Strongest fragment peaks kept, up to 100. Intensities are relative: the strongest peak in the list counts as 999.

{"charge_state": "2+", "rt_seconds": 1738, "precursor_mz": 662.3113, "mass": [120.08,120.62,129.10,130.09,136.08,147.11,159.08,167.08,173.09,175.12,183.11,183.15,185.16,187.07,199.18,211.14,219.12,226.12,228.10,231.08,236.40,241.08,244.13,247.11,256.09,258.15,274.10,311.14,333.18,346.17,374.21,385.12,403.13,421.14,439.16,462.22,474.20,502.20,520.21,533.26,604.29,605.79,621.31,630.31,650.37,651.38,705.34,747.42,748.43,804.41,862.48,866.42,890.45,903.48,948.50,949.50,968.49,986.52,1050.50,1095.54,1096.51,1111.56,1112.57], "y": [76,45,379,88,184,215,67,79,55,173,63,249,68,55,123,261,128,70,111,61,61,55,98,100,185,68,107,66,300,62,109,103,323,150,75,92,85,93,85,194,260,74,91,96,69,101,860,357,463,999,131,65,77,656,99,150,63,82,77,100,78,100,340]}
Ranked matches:
1) DGTM(ox)VVTAAEGEK (firm)
Chemical formula: C53H90N14O23S
Precursor mass error: +4.3 ppm
Explained intensity: 57%
Measured neutral mass: 1322.608 Da
Residues the ladder does not order: D1-T3, G11-E12
Annotation: [(804.41, "y8"), (705.34, "y7"), (903.48, "y9"), (129.10, "y1-H2O"), (403.13, "b4-H2O"), (333.18, "y3"), (604.29, "y6"), (147.11, "y1"), (533.26, "y5"), (256.09, "b3-H2O"), (421.14, "b4"), (219.12, "int M(ox)V-CO"), (274.10, "b3"), (247.11, "int M(ox)V"), (244.13, "int TAA"), (630.31, "parent-CH4SO++"), (502.20, "b5-H2O"), (462.22, "y4"), (130.09, "y1-NH3"), (520.21, "b5"), (986.52, "y10-CH4SO"), (1050.50, "y10"), (226.12, "int TAA-H2O"), (258.15, "y2-H2O"), (159.08, "int GT"), (173.09, "int TA"), (187.07, "int EG")]

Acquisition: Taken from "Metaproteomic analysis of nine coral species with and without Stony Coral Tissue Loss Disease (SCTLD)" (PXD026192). Recorded for this sample: organism: Pseudodiploria clivosa; material: coral nubbin (tissue with skeleton). The peptides result from digestion with trypsin. Instrument used: Orbitrap Fusion Lumos.